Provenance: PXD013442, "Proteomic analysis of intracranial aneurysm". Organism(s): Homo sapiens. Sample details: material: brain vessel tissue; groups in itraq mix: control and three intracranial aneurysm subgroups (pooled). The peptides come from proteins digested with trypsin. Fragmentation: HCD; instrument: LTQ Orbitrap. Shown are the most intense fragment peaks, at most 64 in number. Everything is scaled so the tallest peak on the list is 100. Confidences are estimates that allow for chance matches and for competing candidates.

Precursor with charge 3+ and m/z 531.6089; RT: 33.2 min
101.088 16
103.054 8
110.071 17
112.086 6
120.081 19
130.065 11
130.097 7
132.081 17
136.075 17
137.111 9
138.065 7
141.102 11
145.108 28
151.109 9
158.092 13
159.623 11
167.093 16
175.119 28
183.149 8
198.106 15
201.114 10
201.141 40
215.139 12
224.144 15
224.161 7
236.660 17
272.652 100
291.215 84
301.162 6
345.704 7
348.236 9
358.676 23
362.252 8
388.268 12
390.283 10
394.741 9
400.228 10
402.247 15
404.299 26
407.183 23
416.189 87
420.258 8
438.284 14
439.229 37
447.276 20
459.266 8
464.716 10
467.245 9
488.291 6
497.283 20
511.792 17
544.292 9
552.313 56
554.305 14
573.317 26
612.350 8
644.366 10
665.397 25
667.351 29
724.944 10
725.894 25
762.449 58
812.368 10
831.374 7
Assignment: [iTRAQ4plex]-RQN[Deamidated]GDDPLLTYR [confident]
Modified residues: an iTRAQ 4-plex tag on the N-terminus and deamidation on N3
Calculated mass: 1591.8076 Da
Precursor error: -1.7 ppm
Share of listed intensity explained: 45%
Bonds covered: 10 of 11
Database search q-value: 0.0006
Source protein: Prelamin-A/C (LMNA, P02545)
Protein's organism: Homo sapiens
Measured neutral mass: 1591.805 Da
Assigned peaks:
272.652	b3++
416.189	b6++
762.449	y6
552.313	y4
439.229	y3
175.119	y1
145.108	intact tag
665.397	y5
358.676	b5++
407.183	b6-H2O++
136.075	imm. Y
158.092	y1-NH3
215.139	b2++
464.716	b7++
151.109	b1++
544.292	b3
831.374	b6
301.162	b4++
112.086	imm. R-NH3